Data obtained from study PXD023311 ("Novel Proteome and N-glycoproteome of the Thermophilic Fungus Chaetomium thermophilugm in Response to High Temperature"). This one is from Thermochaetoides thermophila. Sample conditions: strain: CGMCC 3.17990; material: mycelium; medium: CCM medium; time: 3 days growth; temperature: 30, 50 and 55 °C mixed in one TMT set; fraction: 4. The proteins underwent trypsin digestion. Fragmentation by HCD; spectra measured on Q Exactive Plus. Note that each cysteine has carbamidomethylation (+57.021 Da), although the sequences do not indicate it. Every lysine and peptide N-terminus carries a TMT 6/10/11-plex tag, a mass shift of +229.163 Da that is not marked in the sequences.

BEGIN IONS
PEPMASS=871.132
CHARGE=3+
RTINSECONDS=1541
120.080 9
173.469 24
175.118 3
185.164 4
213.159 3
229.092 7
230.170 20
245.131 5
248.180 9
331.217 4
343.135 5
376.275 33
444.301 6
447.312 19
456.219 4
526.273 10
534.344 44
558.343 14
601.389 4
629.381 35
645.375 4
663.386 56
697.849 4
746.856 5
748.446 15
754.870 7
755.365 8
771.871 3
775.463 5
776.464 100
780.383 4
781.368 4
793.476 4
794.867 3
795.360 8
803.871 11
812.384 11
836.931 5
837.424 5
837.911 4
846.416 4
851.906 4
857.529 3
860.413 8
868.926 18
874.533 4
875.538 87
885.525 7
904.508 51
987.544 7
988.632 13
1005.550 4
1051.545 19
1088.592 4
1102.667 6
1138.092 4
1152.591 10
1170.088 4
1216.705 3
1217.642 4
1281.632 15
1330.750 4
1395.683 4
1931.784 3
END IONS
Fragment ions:
376.28  y1
447.31  y2
534.34  y3
663.39  y4
875.54  y6
1102.67  y8
1216.71  y9
1330.75  y10
331.22  b1
444.30  b2
558.34  b3
629.38  b4
904.51  b6
1051.55  b7
1152.59  b8
1281.63  b9
1395.68  b10
645.38  y4-H2O
857.53  y6-H2O
987.54  b7-CH4SO
1088.59  b8-CH4SO
1217.64  b9-CH4SO
601.39  a4
185.16  internal IV-CO
213.16  internal IV
229.09  internal NN
343.14  internal NNN
456.22  internal NNNI
120.08  imm F
230.17  cleaved tag
First choice: TLNAFQM(ox)TENNNIVIESAK
Confidence in the match: 0.99
Modified residues: oxidation on M7; Molecular formula: C107[13C]8H189N27[15N]2O37S; Monoisotopic mass: 2610.3729 Da; Explained intensity: 60%; Bond coverage: 15 of 18; Source protein: Fimbrin (CTHT_0045270, G0S9B9); Residues: 208-226; Neutral mass: 2610.374 Da